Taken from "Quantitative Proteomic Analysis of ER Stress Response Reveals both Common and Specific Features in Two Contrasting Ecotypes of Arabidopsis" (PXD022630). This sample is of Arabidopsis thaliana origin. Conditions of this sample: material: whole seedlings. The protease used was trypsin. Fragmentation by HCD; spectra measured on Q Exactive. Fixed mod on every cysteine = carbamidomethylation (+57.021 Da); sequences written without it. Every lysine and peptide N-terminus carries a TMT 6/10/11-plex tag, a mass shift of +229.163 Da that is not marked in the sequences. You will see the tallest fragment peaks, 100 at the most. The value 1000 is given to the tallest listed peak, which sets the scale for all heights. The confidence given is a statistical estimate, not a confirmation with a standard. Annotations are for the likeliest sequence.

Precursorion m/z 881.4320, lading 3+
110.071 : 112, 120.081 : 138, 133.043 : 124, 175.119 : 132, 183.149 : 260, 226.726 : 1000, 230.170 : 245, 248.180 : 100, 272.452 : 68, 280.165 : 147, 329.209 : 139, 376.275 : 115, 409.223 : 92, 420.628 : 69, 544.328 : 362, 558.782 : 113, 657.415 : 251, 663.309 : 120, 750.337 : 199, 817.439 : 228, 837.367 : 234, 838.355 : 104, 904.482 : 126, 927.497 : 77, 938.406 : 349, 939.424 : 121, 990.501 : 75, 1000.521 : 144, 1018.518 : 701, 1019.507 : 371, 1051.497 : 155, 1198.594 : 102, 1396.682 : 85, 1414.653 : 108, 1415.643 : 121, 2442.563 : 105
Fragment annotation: 175.119 is y1 +R | 663.309 is y7 | 750.337 is y8 +S | 837.367 is y9 +S | 938.406 is y10 +T | 1051.497 is y11 +L | 1198.594 is y12 +F | 1414.653 is y14 +SE | 544.328 is b3 +SQV | 657.415 is b4 +L | 817.439 is b5 +C | 904.482 is b6 +S | 1018.518 is b7 +N | 1000.521 is b7-H2O | 120.081 is F immonium | 133.043 is C(cam) immonium | 230.170 is tag ion | 939.424 is y10+i | 1019.507 is b7+i | 1415.643 is y14+i
Top candidate: SQVLCSNPISEFLTSSGTSGGER
Chance of being right: 99%
Formula: C107[13C]4H181N30[15N]O41S
Explained intensity: 62%
Cleavages seen: 13 of 22
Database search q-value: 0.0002
Observed mass: 2641.274 Da